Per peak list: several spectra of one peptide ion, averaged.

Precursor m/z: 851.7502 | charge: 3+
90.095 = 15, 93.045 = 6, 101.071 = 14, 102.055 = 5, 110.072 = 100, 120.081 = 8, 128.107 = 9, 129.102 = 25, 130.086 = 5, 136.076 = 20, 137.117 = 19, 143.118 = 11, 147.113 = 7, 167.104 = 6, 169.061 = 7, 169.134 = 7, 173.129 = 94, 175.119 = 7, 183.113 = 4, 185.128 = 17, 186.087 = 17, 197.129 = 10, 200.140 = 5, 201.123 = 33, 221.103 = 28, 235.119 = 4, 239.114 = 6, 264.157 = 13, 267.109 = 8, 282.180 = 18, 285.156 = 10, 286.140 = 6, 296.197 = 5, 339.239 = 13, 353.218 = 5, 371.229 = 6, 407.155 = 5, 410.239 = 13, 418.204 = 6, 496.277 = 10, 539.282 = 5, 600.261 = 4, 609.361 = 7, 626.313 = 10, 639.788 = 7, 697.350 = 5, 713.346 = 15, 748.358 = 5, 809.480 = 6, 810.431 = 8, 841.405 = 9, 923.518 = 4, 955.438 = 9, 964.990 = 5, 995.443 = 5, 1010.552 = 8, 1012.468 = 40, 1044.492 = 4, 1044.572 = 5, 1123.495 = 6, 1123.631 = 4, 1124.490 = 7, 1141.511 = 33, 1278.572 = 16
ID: SIIGLMIESNIH[Carbamidomethyl]EGNQSSEQPR[Carbamidomethyl]
Confidence in the match: very low
Alternative assignments: SIIGLM[Carbamidomethyl]IESNIHEGNQSSEQPR[Carbamidomethyl] - very low; SIIGLMIESNIHEGNQSSE[Carbamidomethyl]QPR[Carbamidomethyl] - very low; SIIGLMIESNIHE[Carbamidomethyl]GNQSSEQPR[Carbamidomethyl] - very low
The peaks do not settle the modification site.
Peak identities, assuming the first:
110.072: immonium H
173.129: a2
201.123: b2
101.071: immonium Q
371.229: b4
102.055: immonium E
748.358: y12^2
296.197: b3-18
353.218: b4-18
183.113: b2-18

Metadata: The sample material stems from Escherichia coli. The method of fragmentation was HCD.